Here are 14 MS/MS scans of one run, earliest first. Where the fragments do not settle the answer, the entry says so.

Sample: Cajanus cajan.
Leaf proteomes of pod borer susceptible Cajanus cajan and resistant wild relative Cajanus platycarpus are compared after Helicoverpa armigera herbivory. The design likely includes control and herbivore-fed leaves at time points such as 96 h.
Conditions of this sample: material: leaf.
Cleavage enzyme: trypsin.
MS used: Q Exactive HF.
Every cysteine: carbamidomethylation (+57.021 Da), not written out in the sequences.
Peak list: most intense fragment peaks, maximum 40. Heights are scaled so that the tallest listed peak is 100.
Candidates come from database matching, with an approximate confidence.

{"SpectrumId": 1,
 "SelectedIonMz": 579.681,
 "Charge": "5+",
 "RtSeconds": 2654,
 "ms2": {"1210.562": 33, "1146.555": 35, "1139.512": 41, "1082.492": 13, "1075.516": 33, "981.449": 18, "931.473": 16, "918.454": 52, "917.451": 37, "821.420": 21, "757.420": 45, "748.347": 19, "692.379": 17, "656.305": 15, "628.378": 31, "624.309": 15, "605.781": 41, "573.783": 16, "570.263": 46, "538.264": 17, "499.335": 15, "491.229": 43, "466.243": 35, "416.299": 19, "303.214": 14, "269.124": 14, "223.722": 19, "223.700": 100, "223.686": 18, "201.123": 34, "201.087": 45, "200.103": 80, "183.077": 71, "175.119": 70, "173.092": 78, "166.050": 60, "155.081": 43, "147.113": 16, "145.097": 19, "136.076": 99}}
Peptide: AQAETGEIKGHYLNATAGTCEEM[+15.9949]IKR, probability 90%
PTMs: oxidation on M23
Cleavages seen: 11 of 25
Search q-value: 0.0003
Measured neutral mass: 2893.369 Da
Ions assigned:
  136.076 Y immonium
  145.097 internal AT-CO
  155.081 internal AT-H2O
  173.092 internal AT
  175.119 y1
  183.077 b2-NH3
  200.103 b2
  201.087 internal AE
  303.214 y2
  416.299 y3
  491.229 y7++
  499.335 y4-CH4SO
  538.264 y9-CH4SO++
  570.263 y9++
  573.783 y10-CH4SO++
  605.781 y10++
  624.309 y11-CH4SO++
  628.378 y5-CH4SO
  656.305 y11++
  692.379 y5
  757.420 y6-CH4SO
  821.420 y6
  917.451 y7-CH4SO
  981.449 y7
  1075.516 y9-CH4SO
  1082.492 y8
  1139.512 y9
  1146.555 y10-CH4SO
  1210.562 y10

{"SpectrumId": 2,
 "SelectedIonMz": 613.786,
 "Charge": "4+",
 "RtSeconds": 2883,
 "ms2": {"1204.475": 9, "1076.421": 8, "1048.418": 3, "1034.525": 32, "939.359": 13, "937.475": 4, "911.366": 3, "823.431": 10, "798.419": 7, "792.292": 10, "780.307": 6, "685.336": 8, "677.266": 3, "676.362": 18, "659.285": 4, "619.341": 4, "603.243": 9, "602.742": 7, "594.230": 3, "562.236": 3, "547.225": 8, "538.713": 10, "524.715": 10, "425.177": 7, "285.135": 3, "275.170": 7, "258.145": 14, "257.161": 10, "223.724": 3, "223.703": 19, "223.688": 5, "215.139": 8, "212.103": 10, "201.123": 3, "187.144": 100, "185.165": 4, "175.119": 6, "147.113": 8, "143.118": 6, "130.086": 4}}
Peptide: TLDTAHHDDFHQPNFGGSSIQK, probability 90%
PTMs: none
Cleavages seen: 8 of 21
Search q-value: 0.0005
Measured neutral mass: 2451.115 Da
Ions assigned:
  130.086 y1-NH3
  147.113 y1
  187.144 a2
  201.123 internal SI
  212.103 internal PN
  215.139 b2
  257.161 y2-H2O
  258.145 y2-NH3
  275.170 y2
  285.135 internal FH
  425.177 internal DTAH
  619.341 y6
  676.362 y7
  823.431 y8
  937.475 y9
  1034.525 y10

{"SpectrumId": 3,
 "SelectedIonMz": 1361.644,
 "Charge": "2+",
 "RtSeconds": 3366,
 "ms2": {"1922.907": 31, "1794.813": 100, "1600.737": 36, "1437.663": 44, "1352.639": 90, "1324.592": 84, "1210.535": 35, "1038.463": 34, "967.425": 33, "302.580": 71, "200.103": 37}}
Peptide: AQAETGEIKGHYLNATAGTCEEMIK, probability 90%
PTMs: only the fixed ones
Cleavages seen: 9 of 24
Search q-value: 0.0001
Measured neutral mass: 2721.273 Da
Ions assigned:
  200.103 b2
  967.425 y8
  1038.463 y9
  1210.535 y11
  1324.592 y12
  1352.639 parent-H2O++
  1437.663 y13
  1600.737 y14
  1794.813 y16
  1922.907 y17

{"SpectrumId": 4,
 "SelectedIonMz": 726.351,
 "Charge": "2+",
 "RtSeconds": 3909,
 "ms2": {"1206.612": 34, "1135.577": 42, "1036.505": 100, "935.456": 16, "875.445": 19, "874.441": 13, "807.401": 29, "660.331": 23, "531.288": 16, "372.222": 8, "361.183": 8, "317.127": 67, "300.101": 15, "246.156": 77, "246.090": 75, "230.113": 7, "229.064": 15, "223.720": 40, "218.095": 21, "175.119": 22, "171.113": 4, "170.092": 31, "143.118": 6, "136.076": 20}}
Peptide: NMAVTQFEAVDAR, probability 99%
PTMs: none
Cleavages seen: 10 of 12
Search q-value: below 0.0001
Measured neutral mass: 1450.687 Da
Ions assigned:
  143.118 internal AV-CO
  171.113 internal AV
  175.119 y1
  218.095 a2
  229.064 b2-NH3
  230.113 internal TQ
  246.090 b2
  246.156 y2
  300.101 b3-NH3
  317.127 b3
  361.183 y3
  531.288 y5
  660.331 y6
  807.401 y7
  935.456 y8
  1036.505 y9
  1135.577 y10
  1206.612 y11

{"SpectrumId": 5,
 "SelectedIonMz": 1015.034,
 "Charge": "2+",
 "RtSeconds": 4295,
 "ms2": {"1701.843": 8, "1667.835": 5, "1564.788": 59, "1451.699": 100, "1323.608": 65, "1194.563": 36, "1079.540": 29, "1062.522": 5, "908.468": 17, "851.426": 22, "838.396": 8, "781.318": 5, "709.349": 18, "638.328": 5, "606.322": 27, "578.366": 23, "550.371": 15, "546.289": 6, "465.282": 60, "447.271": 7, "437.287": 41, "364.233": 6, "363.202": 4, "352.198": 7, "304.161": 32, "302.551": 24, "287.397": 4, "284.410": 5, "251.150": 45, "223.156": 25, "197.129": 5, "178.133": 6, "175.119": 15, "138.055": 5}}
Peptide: ITLHLKEDQLEYLEER, probability 99%
PTMs: none
Cleavages seen: 11 of 15
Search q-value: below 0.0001
Measured neutral mass: 2028.053 Da
Ions assigned:
  175.119 y1
  197.129 b2-H2O
  223.156 internal LH-CO
  251.150 internal LH
  304.161 y2
  352.198 internal TLH
  364.233 internal LHL
  437.287 a4
  447.271 b4-H2O
  465.282 b4
  546.289 y4
  550.371 a5
  578.366 b5
  709.349 y5
  838.396 y6
  851.426 y13++
  1079.540 y8
  1194.563 y9
  1323.608 y10
  1451.699 y11
  1564.788 y12
  1701.843 y13

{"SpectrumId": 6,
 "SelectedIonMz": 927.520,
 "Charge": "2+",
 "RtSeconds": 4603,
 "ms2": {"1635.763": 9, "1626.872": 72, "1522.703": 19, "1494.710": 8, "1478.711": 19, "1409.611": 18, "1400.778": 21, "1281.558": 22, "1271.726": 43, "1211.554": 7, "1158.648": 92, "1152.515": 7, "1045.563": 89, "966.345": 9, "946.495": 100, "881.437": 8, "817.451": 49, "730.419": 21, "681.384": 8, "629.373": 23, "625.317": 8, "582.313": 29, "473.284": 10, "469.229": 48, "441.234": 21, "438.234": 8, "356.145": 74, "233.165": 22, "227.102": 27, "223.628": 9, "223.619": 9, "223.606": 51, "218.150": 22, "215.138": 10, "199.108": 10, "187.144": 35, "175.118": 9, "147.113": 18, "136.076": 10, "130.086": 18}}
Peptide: VKPEEILVESTGVIGQR, probability 99%
PTMs: none
Cleavages seen: 11 of 16
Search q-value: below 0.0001
Measured neutral mass: 1853.025 Da
Ions assigned:
  175.118 y1
  199.108 internal PE-CO
  227.102 internal PE
  356.145 internal PEE
  469.229 internal PEEI
  473.284 y4
  582.313 internal PEEIL
  629.373 y6
  681.384 internal PEEILV
  730.419 y7
  817.451 y8
  946.495 y9
  1045.563 y10
  1158.648 y11
  1271.726 y12
  1400.778 y13
  1626.872 y15

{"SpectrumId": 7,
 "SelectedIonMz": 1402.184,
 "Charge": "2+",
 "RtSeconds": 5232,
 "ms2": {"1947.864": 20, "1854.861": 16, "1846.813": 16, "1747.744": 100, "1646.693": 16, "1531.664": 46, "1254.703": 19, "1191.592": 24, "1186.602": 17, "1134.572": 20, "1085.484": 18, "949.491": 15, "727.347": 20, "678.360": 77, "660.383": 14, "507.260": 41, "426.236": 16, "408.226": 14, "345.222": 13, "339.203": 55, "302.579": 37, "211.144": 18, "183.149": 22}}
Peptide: HVGPGVLSMANAGPNTNGSQFFICTVK, probability 60%
Measured neutral mass: 2802.353 Da
Ions assigned:
  408.226 internal FFI
  507.260 y4
  660.383 b7
  949.491 b10
  1134.572 b12
  1186.602 y10
  1191.592 b13

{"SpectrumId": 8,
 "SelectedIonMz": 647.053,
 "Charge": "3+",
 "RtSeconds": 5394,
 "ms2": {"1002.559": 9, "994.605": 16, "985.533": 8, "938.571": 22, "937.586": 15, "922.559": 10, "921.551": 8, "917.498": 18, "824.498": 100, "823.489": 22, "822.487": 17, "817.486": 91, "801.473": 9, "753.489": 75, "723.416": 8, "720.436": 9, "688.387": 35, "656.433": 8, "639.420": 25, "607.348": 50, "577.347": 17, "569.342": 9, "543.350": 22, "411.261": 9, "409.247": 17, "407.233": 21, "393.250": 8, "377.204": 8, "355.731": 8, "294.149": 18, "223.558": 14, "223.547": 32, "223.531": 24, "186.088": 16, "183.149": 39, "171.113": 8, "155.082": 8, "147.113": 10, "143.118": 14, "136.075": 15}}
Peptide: KVAVLGAAGGIGQPLSLLM[+15.9949]K, probability 99%
PTMs: oxidation on M19
Cleavages seen: 11 of 19
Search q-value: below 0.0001
Measured neutral mass: 1938.137 Da
Ions assigned:
  143.118 internal VA-CO
  147.113 y1
  171.113 internal VA
  186.088 internal GQ
  294.149 y2
  355.731 b8++
  407.233 y3
  409.247 y7++
  411.261 internal PLSL
  543.350 y5-CH4SO
  607.348 y5
  639.420 b7
  656.433 y6-CH4SO
  720.436 y6
  753.489 y7-CH4SO
  817.486 y7
  824.498 b10
  937.586 b11
  938.571 y9-CH4SO
  985.533 y9-NH3
  994.605 b12
  1002.559 y9

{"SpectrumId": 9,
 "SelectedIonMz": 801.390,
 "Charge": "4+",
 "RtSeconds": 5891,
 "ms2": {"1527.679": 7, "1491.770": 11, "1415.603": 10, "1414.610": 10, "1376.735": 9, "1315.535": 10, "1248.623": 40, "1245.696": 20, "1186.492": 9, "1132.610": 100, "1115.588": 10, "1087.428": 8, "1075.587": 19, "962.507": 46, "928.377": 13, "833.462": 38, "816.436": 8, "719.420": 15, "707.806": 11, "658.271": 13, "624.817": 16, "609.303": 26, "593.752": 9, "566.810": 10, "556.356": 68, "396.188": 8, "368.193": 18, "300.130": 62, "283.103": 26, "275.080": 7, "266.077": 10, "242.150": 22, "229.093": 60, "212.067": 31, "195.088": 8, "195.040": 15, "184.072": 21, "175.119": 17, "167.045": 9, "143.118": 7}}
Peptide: NNAIVCNIGHFDNEIDMLGLENYPGVKR, probability 90%
PTMs: only the fixed ones
Cleavages seen: 12 of 27
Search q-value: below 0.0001
Measured neutral mass: 3201.531 Da
Ions assigned:
  175.119 y1
  195.088 internal GH
  212.067 b2-NH3
  229.093 b2
  275.080 internal CN
  283.103 b3-NH3
  300.130 b3
  396.188 b4-NH3
  556.356 y5
  566.810 y10++
  719.420 y6
  816.436 y7-NH3
  833.462 y7
  962.507 y8
  1075.587 y9
  1115.588 y10-NH3
  1132.610 y10
  1245.696 y11
  1376.735 y12
  1491.770 y13

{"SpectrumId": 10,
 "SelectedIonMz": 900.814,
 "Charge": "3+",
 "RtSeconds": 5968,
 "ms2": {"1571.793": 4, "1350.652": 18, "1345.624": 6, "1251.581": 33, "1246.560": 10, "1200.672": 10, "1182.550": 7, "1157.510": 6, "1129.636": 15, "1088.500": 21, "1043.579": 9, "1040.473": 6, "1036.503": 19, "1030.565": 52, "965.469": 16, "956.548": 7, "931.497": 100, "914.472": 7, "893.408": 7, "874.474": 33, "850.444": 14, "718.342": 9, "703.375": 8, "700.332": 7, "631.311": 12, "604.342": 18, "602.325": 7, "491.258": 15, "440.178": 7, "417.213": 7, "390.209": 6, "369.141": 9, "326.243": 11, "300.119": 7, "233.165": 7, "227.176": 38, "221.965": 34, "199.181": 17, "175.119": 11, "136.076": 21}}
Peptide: ILVPEGSFLSPSDSAAVVGGNVLTSQR, probability 99%
PTMs: none
Cleavages seen: 13 of 26
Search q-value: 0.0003
Measured neutral mass: 2699.420 Da
Ions assigned:
  175.119 y1
  199.181 a2
  227.176 b2
  300.119 internal PSD
  326.243 b3
  390.209 y3
  491.258 y4
  604.342 y5
  631.311 internal PEGSFL
  874.474 y8
  914.472 y9-NH3
  931.497 y9
  956.548 b9
  1030.565 y10
  1043.579 b10
  1129.636 y11
  1200.672 y12
  1571.793 b16
Apparently also in the isolation window: FHGSTTNTLEYVVSQADFTAENLR, 3+, precursor 900.77. Ions: y5 602.325, y6 703.375, y7 850.444, y8 965.469, y9 1036.503, b10 1088.500

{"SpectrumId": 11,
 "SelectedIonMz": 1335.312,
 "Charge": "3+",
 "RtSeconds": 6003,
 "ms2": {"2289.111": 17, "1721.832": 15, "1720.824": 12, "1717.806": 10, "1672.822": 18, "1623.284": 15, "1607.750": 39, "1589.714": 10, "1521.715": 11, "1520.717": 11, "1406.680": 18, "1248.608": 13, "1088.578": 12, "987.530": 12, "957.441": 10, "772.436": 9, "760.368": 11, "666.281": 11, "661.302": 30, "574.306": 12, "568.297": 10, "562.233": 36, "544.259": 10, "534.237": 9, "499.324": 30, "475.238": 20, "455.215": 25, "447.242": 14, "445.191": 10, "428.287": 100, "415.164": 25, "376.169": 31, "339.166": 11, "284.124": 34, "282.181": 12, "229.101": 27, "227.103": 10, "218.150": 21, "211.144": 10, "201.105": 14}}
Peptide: DAPMFVVGVNEHEYKPELDIISNASCTTNCLAPLAK, probability 90%
PTMs: only the fixed ones
Cleavages seen: 16 of 35
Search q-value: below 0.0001
Measured neutral mass: 4002.914 Da
Ions assigned:
  201.105 internal PM-CO
  211.144 internal PL
  218.150 y2
  227.103 internal PE
  229.101 internal PM
  282.181 internal LAP
  284.124 b3
  376.169 internal PMF
  415.164 b4
  428.287 y4
  455.215 internal PELD
  475.238 internal PMFV
  499.324 y5
  534.237 a5
  562.233 b5
  568.297 internal PELDI
  574.306 internal PMFVV
  661.302 b6
  760.368 b7
  772.436 y7
  987.530 y9
  1088.578 y10
  1248.608 y11
  1406.680 y13
  1520.717 y14
  1521.715 y14 13C
  1607.750 y15
  1720.824 y16
  1721.832 y16 13C

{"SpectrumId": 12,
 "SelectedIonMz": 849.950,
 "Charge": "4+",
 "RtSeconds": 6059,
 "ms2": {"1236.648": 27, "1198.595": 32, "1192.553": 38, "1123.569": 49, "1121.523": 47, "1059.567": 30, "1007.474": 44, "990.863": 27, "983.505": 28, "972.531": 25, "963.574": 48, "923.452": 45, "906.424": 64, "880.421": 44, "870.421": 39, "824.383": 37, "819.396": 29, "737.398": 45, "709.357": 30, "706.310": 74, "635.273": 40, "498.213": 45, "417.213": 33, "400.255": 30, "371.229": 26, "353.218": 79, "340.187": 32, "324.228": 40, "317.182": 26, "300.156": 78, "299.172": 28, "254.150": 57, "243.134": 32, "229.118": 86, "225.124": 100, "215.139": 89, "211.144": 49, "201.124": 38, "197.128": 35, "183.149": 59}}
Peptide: LDAQPELFIHIIPDKTNNTLSIVDSGIGM[+15.9949]TK, probability 60%
Measured neutral mass: 3395.771 Da
Ions assigned:
  201.124 a2
  229.118 b2
  300.156 b3
  324.228 internal IIP
  340.187 internal PEL
  709.357 y7
  737.398 internal PELFIH
  824.383 y8
  906.424 y9-NH3
  923.452 y9
  972.531 y10-CH4SO
  1059.567 y11-CH4SO
  1123.569 y11
  1236.648 y12

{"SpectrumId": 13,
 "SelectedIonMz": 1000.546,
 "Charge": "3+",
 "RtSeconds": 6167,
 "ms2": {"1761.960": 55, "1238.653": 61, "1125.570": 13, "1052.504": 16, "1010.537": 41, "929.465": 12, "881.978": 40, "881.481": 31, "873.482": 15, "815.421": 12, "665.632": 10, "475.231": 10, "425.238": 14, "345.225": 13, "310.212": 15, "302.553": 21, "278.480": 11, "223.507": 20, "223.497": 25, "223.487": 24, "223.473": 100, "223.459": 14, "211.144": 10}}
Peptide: LGSDSNKINPLVPVDLVIDHSVQVDVAR, probability 90%
PTMs: none
Cleavages seen: 8 of 27
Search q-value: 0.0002
Measured neutral mass: 2998.616 Da
Ions assigned:
  211.144 internal PL
  310.212 internal PLV
  345.225 y3
  425.238 internal PVDL
  815.421 b8
  873.482 y8
  881.481 b17++
  881.978 b17++ 13C
  929.465 b9
  1010.537 y9
  1125.570 y10
  1238.653 b12
  1761.960 b17

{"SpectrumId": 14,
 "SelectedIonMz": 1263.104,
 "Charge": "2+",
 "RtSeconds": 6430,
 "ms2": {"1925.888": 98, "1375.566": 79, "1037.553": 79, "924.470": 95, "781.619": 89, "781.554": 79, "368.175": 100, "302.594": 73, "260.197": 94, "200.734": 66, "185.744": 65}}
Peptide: MVHNGIEYGDMQLISEAYDVLK, probability 60%
Measured neutral mass: 2524.193 Da
Ions assigned:
  260.197 y2
  368.175 b3
  924.470 y8
  1037.553 y9